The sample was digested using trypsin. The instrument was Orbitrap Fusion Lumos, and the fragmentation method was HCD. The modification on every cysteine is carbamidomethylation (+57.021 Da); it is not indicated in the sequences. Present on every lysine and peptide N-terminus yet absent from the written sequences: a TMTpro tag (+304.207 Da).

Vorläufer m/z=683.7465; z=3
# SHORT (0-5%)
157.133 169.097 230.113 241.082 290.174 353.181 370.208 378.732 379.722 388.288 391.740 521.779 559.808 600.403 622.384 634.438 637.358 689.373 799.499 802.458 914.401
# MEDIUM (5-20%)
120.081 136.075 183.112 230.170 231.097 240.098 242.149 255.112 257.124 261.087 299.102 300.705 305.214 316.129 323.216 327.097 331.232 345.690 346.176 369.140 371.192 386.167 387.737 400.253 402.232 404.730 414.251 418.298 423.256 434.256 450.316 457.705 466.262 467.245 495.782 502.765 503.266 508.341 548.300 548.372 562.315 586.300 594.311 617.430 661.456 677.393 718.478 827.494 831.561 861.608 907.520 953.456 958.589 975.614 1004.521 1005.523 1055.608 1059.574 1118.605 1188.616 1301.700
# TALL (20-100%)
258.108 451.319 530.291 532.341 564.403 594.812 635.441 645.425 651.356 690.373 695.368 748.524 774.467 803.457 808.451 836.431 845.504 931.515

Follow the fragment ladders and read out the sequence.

In neutral form, the 3+ precursor at m/z 683.7465 has a mass of 2048.218 Da.

Stepping through the y ions from the C-terminus, beginning from water plus a proton (19.018):
y1 451.319: +432.301 = K(+304.21)
y2 564.403: +113.084 = L/I
y3 635.441: +71.038 = A
y4 748.524: +113.083 = L/I
y5 861.608: +113.084 = L/I
Spacing between the final y ion and MH+: 1187.62 = a gap of unknown composition

The b ladder begins at 1.007 (a proton) and is read from the N-terminus:
b1 434.256: +433.249 = E with the terminal +304.21
b2 562.315: +128.059 = Q
b3 690.373: +128.058 = Q
b4 803.457: +113.084 = L/I
b5 931.515: +128.058 = Q
b6 1059.574: +128.059 = Q
b7 1188.616: +129.042 = E
b8 1301.700: +113.084 = L/I

The peptide EQQLQQELLALK is the match, with a theoretical mass of 2048.213 Da. The steps do not tell L from I, so the letters chosen there are not shown by the ladders.

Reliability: near certain, 99%
Fragment assignments: whole tag at 305.214, internal QEL-H2O at 353.181, internal QQL at 370.208, internal QEL at 371.192, internal QQE at 386.167, b1 at 434.256, y1 at 451.319, b2 at 562.315, y2 at 564.403, y3-H2O at 617.430, y3 at 635.441, b3 at 690.373, y4 at 748.524, b4 at 803.457, y5 at 861.608, b5 at 931.515, b6 at 1059.574, b7 at 1188.616, b8 at 1301.700